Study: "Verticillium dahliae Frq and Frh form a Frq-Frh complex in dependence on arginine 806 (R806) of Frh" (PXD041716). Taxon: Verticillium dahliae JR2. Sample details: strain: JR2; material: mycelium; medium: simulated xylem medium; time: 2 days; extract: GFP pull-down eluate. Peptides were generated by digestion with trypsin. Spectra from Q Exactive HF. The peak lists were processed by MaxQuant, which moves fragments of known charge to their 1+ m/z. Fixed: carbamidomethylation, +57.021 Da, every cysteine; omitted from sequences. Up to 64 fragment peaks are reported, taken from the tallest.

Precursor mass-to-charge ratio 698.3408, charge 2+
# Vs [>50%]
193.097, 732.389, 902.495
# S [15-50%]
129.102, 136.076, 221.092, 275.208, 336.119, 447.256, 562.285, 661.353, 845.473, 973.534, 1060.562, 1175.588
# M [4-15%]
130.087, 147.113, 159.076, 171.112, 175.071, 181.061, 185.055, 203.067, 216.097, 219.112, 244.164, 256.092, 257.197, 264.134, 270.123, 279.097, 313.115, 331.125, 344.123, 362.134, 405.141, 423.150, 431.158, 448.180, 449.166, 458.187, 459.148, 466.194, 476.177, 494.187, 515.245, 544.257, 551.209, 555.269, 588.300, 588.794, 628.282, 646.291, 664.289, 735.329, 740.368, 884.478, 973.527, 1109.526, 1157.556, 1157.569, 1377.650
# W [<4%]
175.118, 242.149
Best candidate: GYDSAGLAVDGDKK [99%]
PTMs: none
Elemental formula: C59H94N16O23
Calculated monoisotopic mass: 1394.6678 Da
Mass error: -0.5 ppm
Share of listed intensity explained: 84%
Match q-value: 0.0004
Source protein: glutamine--fructose-6-phosphate transaminase (isomerizing) (BJF96_g2145, A0A2J8DGY3)
Protein positions: 34-47
Organism: Verticillium dahliae
Peak labels: 129.10 = y1-H2O+, 130.09 = y1-NH3+, 136.08 = imm Y, 147.11 = y1+, 159.08 = int SA, 171.11 = int GL, 175.07 = int DS-CO, 185.06 = int DS-H2O, 193.10 = a2+, 203.07 = int DS, 216.10 = int SAG, 221.09 = b2+, 242.15 = int AGL, 257.20 = y2-H2O+, 275.21 = y2+, 279.10 = int YD, 331.13 = int DSAG, 336.12 = b3+, 405.14 = b4-H2O+, 423.15 = b4+, 447.26 = y4+, 466.19 = a5+, 476.18 = b5-H2O+, 494.19 = b5+, 551.21 = b6+, 562.29 = y5+, 588.30 = y12++, 661.35 = y6+, 664.29 = b7+, 732.39 = y7+, 735.33 = b8+, 845.47 = y8+, 884.48 = y9-H2O+, 902.50 = y9+, 973.53 = y10+, 1060.56 = y11+, 1157.57 = y12-H2O+, 1175.59 = y12+